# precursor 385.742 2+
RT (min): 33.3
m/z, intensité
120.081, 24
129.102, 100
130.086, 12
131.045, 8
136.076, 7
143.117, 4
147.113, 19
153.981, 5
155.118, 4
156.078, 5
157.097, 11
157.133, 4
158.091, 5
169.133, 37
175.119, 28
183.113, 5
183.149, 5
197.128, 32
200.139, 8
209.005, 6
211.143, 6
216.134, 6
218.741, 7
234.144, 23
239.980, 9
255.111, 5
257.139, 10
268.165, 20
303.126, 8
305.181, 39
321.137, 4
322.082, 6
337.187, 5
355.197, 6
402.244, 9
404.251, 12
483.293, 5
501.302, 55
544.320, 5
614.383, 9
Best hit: GVIPVASK (confidence 99%)
PTMs: none; Backbone bonds with an ion: 6 of 7; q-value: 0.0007; Observed mass: 769.469 Da
Fragment matches: a2 at 129.102, y1-NH3 at 130.086, y1 at 147.113, b2 at 157.097, internal PV-CO at 169.133, internal IP-CO at 183.149, internal PV at 197.128, internal IP at 211.143, y2-H2O at 216.134, y2 at 234.144, internal PVA at 268.165, y3 at 305.181, internal PVAS at 355.197, y4 at 404.251, y5-H2O at 483.293, y5 at 501.302, y6 at 614.383

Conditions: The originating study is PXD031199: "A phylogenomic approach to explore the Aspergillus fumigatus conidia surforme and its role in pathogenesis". The sample: material: conidial surface peptides (trypsin shaving); medium: potato dextrose agar. For digestion, trypsin was used. Acquisition instrument: Q Exactive HF.